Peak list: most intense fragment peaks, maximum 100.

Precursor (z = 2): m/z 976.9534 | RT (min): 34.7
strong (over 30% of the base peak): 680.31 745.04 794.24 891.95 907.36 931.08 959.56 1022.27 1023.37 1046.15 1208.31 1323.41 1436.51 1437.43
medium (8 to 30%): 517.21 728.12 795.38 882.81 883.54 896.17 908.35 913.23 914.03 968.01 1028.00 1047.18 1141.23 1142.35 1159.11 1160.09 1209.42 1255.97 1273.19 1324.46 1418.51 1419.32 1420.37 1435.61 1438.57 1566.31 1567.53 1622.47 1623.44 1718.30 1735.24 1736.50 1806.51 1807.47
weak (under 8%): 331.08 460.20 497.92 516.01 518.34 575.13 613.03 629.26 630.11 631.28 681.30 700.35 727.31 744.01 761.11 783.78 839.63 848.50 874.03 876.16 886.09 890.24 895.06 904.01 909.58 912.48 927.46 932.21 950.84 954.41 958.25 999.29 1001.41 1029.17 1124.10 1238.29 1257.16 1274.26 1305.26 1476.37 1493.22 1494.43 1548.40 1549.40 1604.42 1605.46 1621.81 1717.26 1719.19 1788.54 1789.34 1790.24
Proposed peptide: VASEENDWDLNYGEIAK
Confidence: high, 99%
Runners-up: nothing close
Mods: none
Elemental formula: C85H125N21O32
Calculated monoisotopic mass: 1951.8800 Da
Bonds covered: 13 of 16
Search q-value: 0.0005
Observed mass: 1951.892 Da
Peak identities:
331.08	y(3)
460.20	y(4)
517.21	y(5)
680.31	y(6)
794.24	y(7)
907.36	y(8)
1022.27	y(9)
1208.31	y(10)
1323.41	y(11)
1437.43	y(12)
1566.31	y(13)
783.78	y(13)(2+)
891.95	y(15)(2+)
516.01	b(5)
630.11	b(6)
745.04	b(7)
931.08	b(8)
1046.15	b(9)
1159.11	b(10)
1273.19	b(11)
1436.51	b(12)
1493.22	b(13)
1622.47	b(14)
1806.51	b(16)
890.24	y(8)-NH3
1305.26	y(11)-H2O
1420.37	y(12)-NH3
1548.40	y(13)-H2O
1549.40	y(13)-NH3
882.81	y(15)-H2O(2+)
497.92	b(5)-H2O
613.03	b(6)-NH3
728.12	b(7)-NH3
913.23	b(8)-H2O
914.03	b(8)-NH3
1028.00	b(9)-H2O
1141.23	b(10)-H2O
1418.51	b(12)-H2O
1419.32	b(12)-NH3
1476.37	b(13)-NH3
1604.42	b(14)-H2O
1605.46	b(14)-NH3
1788.54	b(16)-H2O
968.01	precursor-H2O(2+)
518.34	y(5) 13C
631.28	b(6) 13C
681.30	y(6) 13C
795.38	y(7) 13C
908.35	y(8) 13C
932.21	b(8) 13C
1023.37	y(9) 13C
1047.18	b(9) 13C
1142.35	b(10)-H2O 13C
1160.09	b(10) 13C
1209.42	y(10) 13C
1274.26	b(11) 13C
1324.46	y(11) 13C
1438.57	y(12) 13C
1623.44	b(14) 13C
1807.47	b(16) 13C

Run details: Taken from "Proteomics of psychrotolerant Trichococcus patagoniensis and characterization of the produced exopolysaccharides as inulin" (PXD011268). The origin of the sample is Trichococcus patagoniensis. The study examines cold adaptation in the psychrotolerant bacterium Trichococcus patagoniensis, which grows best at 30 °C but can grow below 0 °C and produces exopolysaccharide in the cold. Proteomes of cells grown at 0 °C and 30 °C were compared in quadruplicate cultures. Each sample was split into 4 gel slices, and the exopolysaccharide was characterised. The sample: strain: DSM 18806T; material: cells; treatment: growth at 30 °C; extract: French press lysate, in-gel tryptic digest; fraction: gel slice b. Proteins were proteolysed with trypsin. The measurements used LTQ Orbitrap as the mass spectrometer and CID for fragmentation. The fragment scans are low resolution (about ±0.5 m/z).